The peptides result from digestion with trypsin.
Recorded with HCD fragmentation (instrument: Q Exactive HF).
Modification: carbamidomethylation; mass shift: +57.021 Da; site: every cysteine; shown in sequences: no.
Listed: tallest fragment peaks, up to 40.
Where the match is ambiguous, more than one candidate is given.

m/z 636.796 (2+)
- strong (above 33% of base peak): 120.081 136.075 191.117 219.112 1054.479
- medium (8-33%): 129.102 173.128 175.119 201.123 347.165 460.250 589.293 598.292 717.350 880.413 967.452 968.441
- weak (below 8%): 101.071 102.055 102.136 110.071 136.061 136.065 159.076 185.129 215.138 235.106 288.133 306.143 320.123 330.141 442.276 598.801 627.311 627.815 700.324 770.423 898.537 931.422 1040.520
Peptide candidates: {"AFSSYQEIGDR": "99%"}
Mods: none
Matched intensity: 79%
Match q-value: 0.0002
Observed mass: 1271.577 Da
Stretches of unproven order: A1-F2, G9-D10
Explained peaks: {"175.12": "y1", "347.17": "y3", "460.25": "y4", "589.29": "y5", "717.35": "y6", "880.41": "y7", "967.45": "y8", "1054.48": "y9", "219.11": "b2", "306.14": "b3", "330.14": "y3-17", "700.32": "y6-17", "288.13": "b3-18", "191.12": "a2", "235.11": "FS internal", "101.07": "imm. Q", "102.06": "imm. E", "120.08": "imm. F", "136.08": "imm. Y"}